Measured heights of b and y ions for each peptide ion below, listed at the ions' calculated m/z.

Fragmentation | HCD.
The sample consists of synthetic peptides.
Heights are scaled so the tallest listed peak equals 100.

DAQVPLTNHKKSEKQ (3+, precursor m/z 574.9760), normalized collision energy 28
<peaks>
147.076, 4.0 <y1>;
187.071, 8.0 <b2>;
275.171, 1.0 <y2>;
315.130, 23.0 <b3>;
414.198, 7.0 <b4>;
550.296, 3.0 <y9^2>;
606.838, 2.0 <y10^2>;
655.365, 100.0 <y11^2>;
704.899, 22.0 <y12^2>;
768.928, 5.0 <y13^2>
</peaks>

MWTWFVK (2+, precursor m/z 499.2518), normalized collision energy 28
<peaks>
147.113, 8.0 <y1>;
246.181, 8.0 <y2>;
318.127, 25.0 <b2>;
393.250, 11.0 <y3>;
419.175, 3.0 <b3>;
433.732, 5.0 <y6^2>;
579.329, 14.0 <y4>;
680.377, 100.0 <y5>;
866.456, 60.0 <y6>
</peaks>

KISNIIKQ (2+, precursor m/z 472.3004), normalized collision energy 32
<peaks>
147.076, 100.0 <y1>;
242.186, 28.0 <b2>;
275.171, 68.0 <y2>;
329.218, 4.0 <b3>;
388.255, 16.0 <y3>;
556.345, 36.0 <b5>;
669.429, 36.0 <b6>;
702.414, 44.0 <y6>;
797.524, 18.0 <b7>;
815.499, 20.0 <y7>
</peaks>

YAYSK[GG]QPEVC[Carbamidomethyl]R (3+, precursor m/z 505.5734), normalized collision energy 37
<peaks>
175.119, 9.0 <y1>;
235.108, 21.0 <b2>;
330.660, 8.0 <y5^2>;
335.150, 10.0 <y2>;
398.171, 3.0 <b3>;
434.218, 25.0 <y3>;
485.203, 1.0 <b4>;
563.261, 16.0 <y4>;
660.313, 100.0 <y5>;
788.372, 13.0 <y6>;
1030.510, 2.0 <y7>;
1117.542, 3.0 <y8>
</peaks>